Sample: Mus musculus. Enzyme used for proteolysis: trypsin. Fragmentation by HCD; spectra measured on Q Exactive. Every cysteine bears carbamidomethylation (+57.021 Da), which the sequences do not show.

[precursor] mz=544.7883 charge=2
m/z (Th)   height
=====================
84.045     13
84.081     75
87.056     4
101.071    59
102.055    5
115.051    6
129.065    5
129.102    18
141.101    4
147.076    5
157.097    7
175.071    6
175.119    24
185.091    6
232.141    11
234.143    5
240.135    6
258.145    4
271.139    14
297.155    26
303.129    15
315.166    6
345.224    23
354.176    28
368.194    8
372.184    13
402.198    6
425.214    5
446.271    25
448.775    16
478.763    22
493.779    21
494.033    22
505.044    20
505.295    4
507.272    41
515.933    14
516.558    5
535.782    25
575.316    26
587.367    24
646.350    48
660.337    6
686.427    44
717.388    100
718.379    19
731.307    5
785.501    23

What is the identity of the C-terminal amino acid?
Arginine, R.

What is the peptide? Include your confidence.
EK[GG]AAETLGR
Certainty: confident
Runners-up: nothing close

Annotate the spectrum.
175.119 y1, 232.141 y2, 345.224 y3, 446.271 y4, 575.316 y5, 646.350 y6, 717.388 y7, 372.184 b2, 315.166 y6-NH3++, 354.176 b2-H2O, 425.214 b3-H2O, 102.055 a1, 535.782 prec-H2O++, 84.045 immonium E-H2O

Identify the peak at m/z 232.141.
The ion observed at m/z 232.141 is y2. It represents the last 2 residues (GR), charge 1+.

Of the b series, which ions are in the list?
b2.

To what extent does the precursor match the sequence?
The m/z should be 544.7884 in theory, so the error is -0.1 ppm.

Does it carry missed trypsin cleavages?
No, none.